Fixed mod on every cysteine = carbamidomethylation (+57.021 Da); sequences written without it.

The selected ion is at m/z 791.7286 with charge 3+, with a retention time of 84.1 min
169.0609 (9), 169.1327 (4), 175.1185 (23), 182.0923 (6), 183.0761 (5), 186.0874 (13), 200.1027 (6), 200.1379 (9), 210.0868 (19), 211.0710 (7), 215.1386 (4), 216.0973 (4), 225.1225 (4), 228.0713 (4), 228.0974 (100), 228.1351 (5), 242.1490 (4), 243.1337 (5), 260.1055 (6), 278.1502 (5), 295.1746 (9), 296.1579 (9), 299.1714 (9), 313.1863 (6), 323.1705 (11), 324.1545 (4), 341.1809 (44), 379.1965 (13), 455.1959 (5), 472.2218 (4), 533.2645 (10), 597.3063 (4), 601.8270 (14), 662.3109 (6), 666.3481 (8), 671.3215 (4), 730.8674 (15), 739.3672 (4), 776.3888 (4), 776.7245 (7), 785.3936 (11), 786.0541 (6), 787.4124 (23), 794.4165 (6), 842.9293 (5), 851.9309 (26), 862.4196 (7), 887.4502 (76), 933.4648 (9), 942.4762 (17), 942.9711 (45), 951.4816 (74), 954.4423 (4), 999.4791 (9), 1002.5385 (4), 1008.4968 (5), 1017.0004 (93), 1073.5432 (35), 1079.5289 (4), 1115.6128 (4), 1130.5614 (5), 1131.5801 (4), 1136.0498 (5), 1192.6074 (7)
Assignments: y1 +R (175.1185); y4 +QTE (533.2645); y5 +E (662.3109); y7 +SL (862.4196); y8 +A (933.4648); y10^2+ +LR (601.8270); y11^2+ +E (666.3481); y12^2+ +E (730.8674); y13^2+ +I (787.4124); y14^2+ +E (851.9309); y15^2+ +A (887.4502); y16^2+ +Q (951.4816); y17^2+ +M (1017.0004); y18^2+ +L (1073.5432); y19^2+ +N (1130.5614); b2 +[+42.0106]-AN (228.0974); b3 +L (341.1809); b4 +M (472.2218); b6 +QA (671.3215); y6-H2O^2+ (379.1965); y14-H2O^2+ (842.9293); y16-H2O^2+ (942.4762); y16-NH3^2+ (942.9711); y17-NH3^2+ (1008.4968); b2-H2O (210.0868); b2-NH3 (211.0710); b3-H2O (323.1705); b3-NH3 (324.1545); b4-NH3 (455.1959); a2 (200.1027); a3 (313.1863); prec-NH3^3+ (786.0541); internal-NL-CO (200.1379); internal-EI-CO (215.1386); internal-EI-H2O (225.1225); internal-NL (228.1351); internal-EI (243.1337); internal-MQ (260.1055)
What it could be:
- [+42.0106]-ANLMQAEIEELRASLEQTER, more likely than not
Measured neutral mass: 2372.164 Da

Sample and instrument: Source organism: Mus musculus. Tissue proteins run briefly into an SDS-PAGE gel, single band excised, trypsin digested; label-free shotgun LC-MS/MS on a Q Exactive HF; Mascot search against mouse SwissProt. Enzyme used for proteolysis: trypsin. The measurements used Q Exactive HF as the mass spectrometer and HCD for fragmentation.